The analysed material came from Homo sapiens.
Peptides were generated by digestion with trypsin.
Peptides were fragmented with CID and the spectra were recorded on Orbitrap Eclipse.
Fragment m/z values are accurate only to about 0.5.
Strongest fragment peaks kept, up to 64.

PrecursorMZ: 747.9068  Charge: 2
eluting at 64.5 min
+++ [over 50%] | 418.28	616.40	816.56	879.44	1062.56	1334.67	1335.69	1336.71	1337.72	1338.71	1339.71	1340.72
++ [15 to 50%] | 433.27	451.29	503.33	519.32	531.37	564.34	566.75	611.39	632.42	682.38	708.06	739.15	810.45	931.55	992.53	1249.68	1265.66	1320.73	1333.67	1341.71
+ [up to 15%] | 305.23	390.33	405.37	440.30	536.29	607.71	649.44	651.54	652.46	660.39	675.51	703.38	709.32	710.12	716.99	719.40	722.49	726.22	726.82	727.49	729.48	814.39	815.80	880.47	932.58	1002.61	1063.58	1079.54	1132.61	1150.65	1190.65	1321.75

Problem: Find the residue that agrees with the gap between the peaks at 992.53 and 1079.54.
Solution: The distance between the peaks is 87.01, which fits the residue mass of serine (S), 87.03.

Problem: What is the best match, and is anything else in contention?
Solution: [TMTpro]-QMWELSAVAR (near certain, 99%)

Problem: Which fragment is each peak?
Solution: 503.33 y5, 616.40 y6, 931.55 y8, 1062.56 y9, 433.27 b1, 564.34 b2, 879.44 b4, 992.53 b5, 1079.54 b6, 1150.65 b7, 1249.68 b8, 1320.73 b9, 1132.61 b7-H2O, 405.37 a1, 536.29 a2, 722.49 a3, 739.15 parent-H2O²⁺, 880.47 b4 isotope, 932.58 y8 isotope, 1063.58 y9 isotope, 1321.75 b9 isotope

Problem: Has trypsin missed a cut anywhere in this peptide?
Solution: No, none.

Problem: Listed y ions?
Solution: y5, y6, y8 and y9.

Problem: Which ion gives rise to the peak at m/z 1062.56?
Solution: The signal at m/z 1062.56 is annotated y9: the last 9 residues (MWELSAVAR), charge 1+.